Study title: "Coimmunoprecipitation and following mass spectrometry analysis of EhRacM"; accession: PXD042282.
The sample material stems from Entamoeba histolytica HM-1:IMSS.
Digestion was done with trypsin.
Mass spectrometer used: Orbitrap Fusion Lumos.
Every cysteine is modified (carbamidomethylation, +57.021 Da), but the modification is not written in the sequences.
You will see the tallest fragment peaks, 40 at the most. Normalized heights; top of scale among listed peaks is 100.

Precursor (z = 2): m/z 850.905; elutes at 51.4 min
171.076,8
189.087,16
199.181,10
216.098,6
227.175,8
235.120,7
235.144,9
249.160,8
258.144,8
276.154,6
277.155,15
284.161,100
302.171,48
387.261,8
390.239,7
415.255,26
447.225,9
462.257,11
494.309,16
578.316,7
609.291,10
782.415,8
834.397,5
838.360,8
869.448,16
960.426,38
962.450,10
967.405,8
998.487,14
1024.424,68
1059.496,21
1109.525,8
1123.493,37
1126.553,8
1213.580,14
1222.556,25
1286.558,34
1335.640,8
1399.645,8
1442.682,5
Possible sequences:
- STIIYVGENDM[Oxidation]SVEK [0.99]
Formula: C72H117N17O28S; Monoisotopic mass: 1699.7975 Da; Backbone bonds with an ion: 10 of 14; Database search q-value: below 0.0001; Organism: Entamoeba histolytica; Neutral mass: 1699.795 Da; Order not shown by the fragments: S1-T2, N9-D10, S12-V13, E14-K15
Fragment matches: b2-H2O = 171.076; b2 = 189.087; II-CO internal = 199.181; II internal = 227.175; IY-CO internal = 249.160; y2-H2O = 258.144; y2 = 276.154; IY internal = 277.155; b3-H2O = 284.161; b3 = 302.171; a4 = 387.261; IIY internal = 390.239; b4 = 415.255; y4 = 462.257; b5 = 578.316; y5 = 609.291; y7 = 838.360; y9-CH4SO = 960.426; y8 = 967.405; y9 = 1024.424; y10-CH4SO = 1059.496; y10 = 1123.493; y11-CH4SO = 1222.556; y11 = 1286.558; y12-CH4SO = 1335.640; y12 = 1399.645